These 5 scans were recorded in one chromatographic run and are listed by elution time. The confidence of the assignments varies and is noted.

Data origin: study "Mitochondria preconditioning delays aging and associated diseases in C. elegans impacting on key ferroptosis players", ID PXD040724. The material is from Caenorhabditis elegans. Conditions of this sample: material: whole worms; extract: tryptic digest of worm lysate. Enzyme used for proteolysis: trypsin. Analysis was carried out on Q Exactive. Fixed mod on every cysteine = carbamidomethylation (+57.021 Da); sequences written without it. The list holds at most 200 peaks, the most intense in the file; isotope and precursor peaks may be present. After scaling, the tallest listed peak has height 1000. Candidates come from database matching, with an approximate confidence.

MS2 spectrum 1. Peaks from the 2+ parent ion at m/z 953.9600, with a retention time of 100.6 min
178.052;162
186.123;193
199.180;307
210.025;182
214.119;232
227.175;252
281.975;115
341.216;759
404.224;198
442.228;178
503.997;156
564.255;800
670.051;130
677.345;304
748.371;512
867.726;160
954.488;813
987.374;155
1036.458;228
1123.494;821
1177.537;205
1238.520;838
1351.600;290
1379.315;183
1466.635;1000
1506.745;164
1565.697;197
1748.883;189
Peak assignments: 186.123 is NV-CO internal; 199.180 is a2; 214.119 is NV internal; 227.175 is b2; 341.216 is b3; 404.224 is y3; 442.228 is INVD internal; 564.255 is y4; 677.345 is y5; 748.371 is y6; 1036.458 is y8; 1123.494 is y9; 1238.520 is y10; 1351.600 is y11; 1466.635 is y12; 1565.697 is y13
First choice: IINVDLDSCQALCTQR as its M+1 isotope
How sure: 0.99
Could also be: n/a
Cleavages seen: 11 of 15

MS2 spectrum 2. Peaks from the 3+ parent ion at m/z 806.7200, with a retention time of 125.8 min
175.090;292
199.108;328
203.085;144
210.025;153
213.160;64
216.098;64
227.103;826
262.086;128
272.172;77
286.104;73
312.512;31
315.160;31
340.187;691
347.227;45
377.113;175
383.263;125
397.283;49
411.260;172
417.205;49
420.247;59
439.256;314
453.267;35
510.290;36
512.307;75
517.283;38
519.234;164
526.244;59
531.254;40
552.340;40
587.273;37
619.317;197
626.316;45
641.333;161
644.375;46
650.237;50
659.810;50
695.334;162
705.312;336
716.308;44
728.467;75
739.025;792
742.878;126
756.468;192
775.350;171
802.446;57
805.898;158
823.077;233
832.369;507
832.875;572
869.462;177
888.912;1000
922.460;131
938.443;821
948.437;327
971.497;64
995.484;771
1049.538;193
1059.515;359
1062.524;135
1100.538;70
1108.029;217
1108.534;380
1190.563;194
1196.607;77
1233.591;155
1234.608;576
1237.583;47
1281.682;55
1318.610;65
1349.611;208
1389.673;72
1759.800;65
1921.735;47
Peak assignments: 175.090 is a2; 203.085 is b2; 272.172 is y2; 340.187 is PEL internal; 417.205 is y6^2; 439.256 is PELV internal; 519.234 is y4; 552.340 is PELVL internal; 587.273 is y9-NH3^2; 641.333 is b6; 659.810 is y10^2; 695.334 is y11^2; 705.312 is y5; 739.025 is y18^3; 775.350 is y12^2; 832.369 is y13^2; 832.875 is y13^2 isotope; 888.912 is y14^2; 938.443 is y15^2; 948.437 is y7; 1059.515 is y17^2; 1108.029 is y18^2; 1108.534 is y18^2 isotope; 1190.563 is y9; 1318.610 is y10; 1389.673 is y11; 1759.800 is y14-NH3
First choice: MAPELVLNCAQEIDKWCSPR as its M+1 isotope
How sure: 0.99
Could also be: n/a
Cleavages seen: 14 of 19

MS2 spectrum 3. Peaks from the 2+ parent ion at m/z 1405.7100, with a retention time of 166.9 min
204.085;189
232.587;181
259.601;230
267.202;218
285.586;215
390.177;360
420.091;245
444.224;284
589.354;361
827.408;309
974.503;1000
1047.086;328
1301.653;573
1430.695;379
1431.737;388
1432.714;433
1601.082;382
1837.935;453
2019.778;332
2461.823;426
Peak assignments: 390.177 is b3; 589.354 is y5; 827.408 is b7-NH3; 974.503 is y10; 1301.653 is y13; 1430.695 is y14; 1837.935 is y17
First choice: FQNVQNIQFFIENNVGGGDVTELVK as its M+1 isotope
How sure: 0.70
Could also be: FQNVQN(+0.98)IQFFIENNVGGGDVTELVK (0.10)
The 1 Da shift has two readings: isotope or deamidation.

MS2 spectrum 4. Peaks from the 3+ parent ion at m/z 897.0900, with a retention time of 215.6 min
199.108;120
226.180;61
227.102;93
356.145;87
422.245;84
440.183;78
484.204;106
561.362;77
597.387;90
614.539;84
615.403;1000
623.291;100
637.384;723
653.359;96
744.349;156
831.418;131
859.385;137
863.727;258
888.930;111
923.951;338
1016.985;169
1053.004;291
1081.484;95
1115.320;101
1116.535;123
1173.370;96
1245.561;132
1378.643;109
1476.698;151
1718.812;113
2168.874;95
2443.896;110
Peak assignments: 199.108 is b2; 356.145 is PEE internal; 484.204 is PEEQ internal; 623.291 is y10-NH3^2; 744.349 is y6; 859.385 is y7; 923.951 is y16^2; 1016.985 is y17^2; 1116.535 is y19^2; 1245.561 is y21^2; 1476.698 is y12
First choice: TPEEQAWADAIVDQFKDFMGSFR as its M+1 isotope
How sure: 0.80
Could also be: TPEEQAWADAIVDQFKDFM(+15.99)GAFR as its M+1 isotope (0.10)
The fragments do not clearly separate these candidates.

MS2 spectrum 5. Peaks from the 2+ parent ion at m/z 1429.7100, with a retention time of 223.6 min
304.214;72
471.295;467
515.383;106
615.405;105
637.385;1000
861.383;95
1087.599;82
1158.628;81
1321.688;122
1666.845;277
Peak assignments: 471.295 is y4; 1087.599 is y10; 1158.628 is y11; 1321.688 is y12; 1666.845 is y15
First choice: TESMNPFVDAVMTLYATSSIDLPNIK as its M+1 isotope
How sure: 0.55
Could also be: TESMN(+0.98)PFVDAVMTLYATSSIDLPNIK (0.05)
The 1 Da shift has two readings: isotope or deamidation.